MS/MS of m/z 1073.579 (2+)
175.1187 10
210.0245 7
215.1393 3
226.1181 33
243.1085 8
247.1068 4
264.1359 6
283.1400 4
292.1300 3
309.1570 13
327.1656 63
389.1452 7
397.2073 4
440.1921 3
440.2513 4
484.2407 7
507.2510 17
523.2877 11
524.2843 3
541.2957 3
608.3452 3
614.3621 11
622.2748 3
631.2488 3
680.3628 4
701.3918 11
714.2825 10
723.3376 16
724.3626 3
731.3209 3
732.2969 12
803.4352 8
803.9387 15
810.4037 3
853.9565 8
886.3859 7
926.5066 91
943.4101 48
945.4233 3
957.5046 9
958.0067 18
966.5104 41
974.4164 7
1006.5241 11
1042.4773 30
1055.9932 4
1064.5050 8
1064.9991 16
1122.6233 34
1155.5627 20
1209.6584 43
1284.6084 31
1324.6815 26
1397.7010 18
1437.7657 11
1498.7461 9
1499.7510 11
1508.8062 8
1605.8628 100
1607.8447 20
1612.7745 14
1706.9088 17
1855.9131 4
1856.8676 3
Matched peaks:
y15: 1605.8628
y8: 926.5066
internal TPQ: 327.1656
y11: 1209.6584
y18^2: 966.5104
y10: 1122.6233
internal PQ: 226.1181
y12: 1324.6815
y18-NH3^2: 958.0067
y16: 1706.9088
y15^2 13C: 803.9387
internal TPQ-H2O: 309.1570
y5: 614.3621
y6: 701.3918
y13: 1437.7657
b5-H2O: 523.2877
b10-H2O: 1006.5241
y1: 175.1187
y18-H2O^2: 957.5046
y14: 1508.8062
y16^2: 853.9565
y15^2: 803.4352
internal PALDS: 484.2407
b4: 440.2513
internal PALD: 397.2073
b5: 541.2957
b2: 215.1393
Possible identities:
1. LTPQTPALDSPVPQSPTLQR 0.99
Elemental formula: C94H156N26O31; Calculated monoisotopic mass: 2145.1430 Da; Bonds covered: 12 of 19; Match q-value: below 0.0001; Taxon: Pseudomonas aeruginosa; Order not shown by the fragments: L1-T2, P3-Q4, P11-V12, P13-Q14, P16-Q19
Another precursor seems to contribute: QYNQNTIEIVGYTDSTGSR, 2+, precursor 1073.51. Ions: b2 292.1300, y5 507.2510, y6 622.2748, y8 886.3859, y9 943.4101, y10 1042.4773, y11 1155.5627, y12 1284.6084, y14 1498.7461, y15 1612.7745

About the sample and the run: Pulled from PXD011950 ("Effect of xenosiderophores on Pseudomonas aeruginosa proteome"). The sample was taken from Pseudomonas aeruginosa PAO1. Sample details: strain: PAO1; material: cell lysate; medium: iron-starvation medium. The proteins underwent trypsin digestion. Data were collected on Q Exactive.